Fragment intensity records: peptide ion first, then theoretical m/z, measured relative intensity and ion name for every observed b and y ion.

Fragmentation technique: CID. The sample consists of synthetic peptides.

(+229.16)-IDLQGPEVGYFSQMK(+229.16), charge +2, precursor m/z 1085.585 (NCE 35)
343.254 18 b1
376.276 14 y1
458.281 100 b2
507.316 23 y2
571.365 32 b3
635.375 14 y3
699.424 77 b4
722.407 45 y4
756.445 41 b5
853.498 5 b6
869.475 41 y5
982.541 77 b7
1032.539 23 y6
1089.560 23 y7
1138.631 18 b9
1188.628 45 y8
1301.694 18 b10
1317.671 5 y9
1414.724 68 y10
1448.762 9 b11
1471.745 95 y11
1535.794 9 b12
1599.804 18 y12
1663.853 9 b13
1712.888 41 y13
1794.893 14 b14
1827.915 18 y14

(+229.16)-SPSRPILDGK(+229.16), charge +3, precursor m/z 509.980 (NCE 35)
317.202 12 b1
329.198 21 b4++
376.276 2 y1
377.724 2 b5++
433.297 83 y2
434.266 21 b6++
436.276 3 y6++
490.808 9 b7++
501.287 6 b3
548.324 100 y3
557.843 2 y8++
576.832 2 b9++
606.369 26 y9++
657.388 3 b4
661.408 15 y4
774.492 1 y5
867.525 1 b6
871.545 15 y6
1095.636 1 b8

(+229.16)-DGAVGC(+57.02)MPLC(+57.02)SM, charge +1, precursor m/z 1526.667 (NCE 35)
473.256 15 b3
572.324 30 b4
607.258 22 y5
629.346 18 b5
738.298 6 y6
789.376 73 b6
920.417 100 b7
955.350 3 y8
1017.469 12 b8
1054.419 6 y9
1130.554 38 b9
1182.477 19 y11
1290.584 34 b10
1377.616 23 b11

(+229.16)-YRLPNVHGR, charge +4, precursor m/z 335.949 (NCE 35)
175.119 3 y1
185.103 18 y3++
232.140 42 y2
234.638 7 y4++
275.171 14 b2++
291.659 1 y5++
316.854 1 y8+++
340.185 2 y6++
369.199 24 y3
370.552 9 b7+++
380.239 3 b4++
389.559 2 b8+++
393.234 1 b1
396.727 3 y7++
437.261 100 b5++
468.268 2 y4
486.795 30 b6++

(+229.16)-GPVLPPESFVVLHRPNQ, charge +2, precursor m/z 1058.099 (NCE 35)
384.244 2 b2
483.313 29 b3
514.273 2 y4
555.314 7 y9++
596.397 51 b4
598.830 2 y10++
651.332 5 y5
663.352 4 y11++
693.450 2 b5
760.404 11 y13++
764.416 9 y6
801.466 6 b13++
816.946 1 y14++
863.485 9 y7
866.481 3 y15++
879.517 14 b14++
915.007 6 y16++
919.545 7 b7
928.043 11 b15++
962.553 7 y8
985.065 26 b16++
1006.577 5 b8
1109.621 3 y9
1153.646 1 b9
1196.653 8 y10
1252.714 7 b10
1325.696 3 y11
1351.782 5 b11
1422.749 9 y12
1464.866 5 b12
1519.802 100 y13
1601.925 24 b13
1632.886 7 y14
1829.007 4 y16

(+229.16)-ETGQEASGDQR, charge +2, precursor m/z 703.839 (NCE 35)
303.178 58 y2
359.213 4 b1
460.260 5 b2
474.212 2 y9++
475.226 4 y4
517.282 3 b3
524.736 2 y10++
562.258 7 y5
633.295 24 y6
645.341 12 b4
762.338 3 y7
774.383 26 b5
845.420 10 b6
890.396 2 y8
932.452 5 b7
947.418 9 y9
989.474 2 b8
1048.465 9 y10
1104.501 100 b9
1232.559 6 b10

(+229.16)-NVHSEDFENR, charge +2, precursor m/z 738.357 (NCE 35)
289.162 24 y2
344.213 23 b1
443.282 21 b2
456.225 5 b6++
529.759 7 b7++
565.273 100 y4
566.755 35 y9++
580.340 17 b3
594.280 7 b8++
651.302 8 b9++
667.372 8 b4
680.300 17 y5
796.415 14 b5
809.342 4 y6
896.374 18 y7
911.442 100 b6
1033.433 32 y8
1058.510 4 b7
1132.502 10 y9
1187.553 31 b8
1301.596 10 b9

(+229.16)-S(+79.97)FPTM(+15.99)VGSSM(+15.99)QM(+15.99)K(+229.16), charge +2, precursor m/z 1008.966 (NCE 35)
376.276 35 y1
397.169 45 b1
515.249 2 y7++
523.311 16 y2
544.237 27 b2
638.301 2 y9++
641.290 4 b3
651.370 16 y3
688.825 3 y10++
737.351 16 y11++
742.337 5 b4
798.405 22 y4
810.885 13 y12++
885.437 29 y5
889.373 21 b5
972.469 26 y6
988.441 73 b6
1029.491 88 y7
1045.463 15 b7
1128.559 43 y8
1132.495 2 b8
1219.527 2 b9
1275.594 9 y9
1366.562 5 b10
1376.642 5 y10
1473.695 100 y11
1494.621 6 b11
1620.763 56 y12
1641.656 7 b12

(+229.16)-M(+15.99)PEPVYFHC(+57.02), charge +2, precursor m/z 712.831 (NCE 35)
313.623 4 y4++
316.107 29 y2
377.206 12 b1
463.176 20 y3
474.258 1 b2
524.732 2 y8++
603.301 28 b3
623.810 84 b8++
626.239 24 y4
700.354 3 b4
799.422 27 b5
822.360 17 y6
962.485 39 b6
1048.456 20 y8
1109.554 100 b7
1246.613 2 b8

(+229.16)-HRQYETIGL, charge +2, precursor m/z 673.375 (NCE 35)
302.207 1 y3
367.229 6 b1
403.255 1 y4
407.730 9 b4++
472.251 60 b5++
522.775 64 b6++
523.330 38 b2
579.317 100 b7++
607.828 64 b8++
651.389 15 b3
814.452 4 b4
943.495 10 b5
979.521 10 y8
1044.542 6 b6
1157.626 2 b7
1214.648 1 b8

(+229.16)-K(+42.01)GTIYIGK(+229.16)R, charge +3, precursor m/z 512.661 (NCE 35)
175.119 16 y1
200.642 2 b1++
229.152 1 b2++
266.692 1 y2++
279.676 2 b3++
295.203 4 y3++
336.218 2 b4++
351.745 14 y4++
400.276 32 b1
417.750 3 b5++
433.276 13 y5++
457.297 7 b2
474.292 4 b6++
489.819 5 y6++
502.803 6 b7++
532.377 2 y2
540.342 9 y7++
558.345 20 b3
568.853 64 y8++
589.398 8 y3
671.429 53 b4
681.431 100 b8++
702.482 4 y4
834.492 32 b5
865.546 4 y5
947.576 4 b6
978.630 2 y6
1004.598 2 b7
1136.699 2 y8